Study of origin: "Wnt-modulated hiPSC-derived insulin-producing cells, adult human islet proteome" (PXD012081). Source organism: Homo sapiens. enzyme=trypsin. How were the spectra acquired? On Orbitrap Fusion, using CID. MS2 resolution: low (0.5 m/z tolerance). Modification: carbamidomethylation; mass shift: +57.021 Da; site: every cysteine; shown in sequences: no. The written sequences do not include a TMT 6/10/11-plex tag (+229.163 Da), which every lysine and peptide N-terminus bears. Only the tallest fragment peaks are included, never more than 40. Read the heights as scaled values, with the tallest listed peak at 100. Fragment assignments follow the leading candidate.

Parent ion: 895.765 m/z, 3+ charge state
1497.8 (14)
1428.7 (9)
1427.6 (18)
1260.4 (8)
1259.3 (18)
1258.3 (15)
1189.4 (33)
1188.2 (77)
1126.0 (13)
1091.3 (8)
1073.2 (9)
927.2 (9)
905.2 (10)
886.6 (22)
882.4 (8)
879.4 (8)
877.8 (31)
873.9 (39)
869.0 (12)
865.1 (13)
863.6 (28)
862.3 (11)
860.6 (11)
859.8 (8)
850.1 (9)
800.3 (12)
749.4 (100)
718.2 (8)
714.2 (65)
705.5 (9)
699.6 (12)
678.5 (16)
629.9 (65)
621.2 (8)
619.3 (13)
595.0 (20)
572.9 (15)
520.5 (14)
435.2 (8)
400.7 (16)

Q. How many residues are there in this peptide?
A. Residues: 23.

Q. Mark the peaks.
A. y3 = 435.2, y8 = 905.2, y9 = 1091.3, y10 = 1188.2, y10 2+ = 595.0, y11 = 1259.3, y13 = 1427.6, y16 2+ = 863.6, b6 = 800.3, b6 2+ = 400.7, b9 2+ = 572.9, b10 = 1258.3, b11 2+ = 678.5, b13 = 1497.8, b13 2+ = 749.4, b20 2+ = 1126.0, y11-H2O 2+ = 621.2, y11 2+ or b10 2+ = 629.9, y13 2+ or b12 2+ = 714.2, b15-NH3 2+ or b15-H2O 2+ = 882.4, b8 or y9-H2O = 1073.2, y10 13C = 1189.4, y11 13C = 1260.4, y13 13C = 1428.7

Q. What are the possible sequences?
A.
1. RGNAGDCLANPAAPWGQGIDMER: secure

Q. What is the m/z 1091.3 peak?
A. The peak at m/z 1091.3 is assigned to y9, which represents the last 9 residues (WGQGIDMER), charge 1+.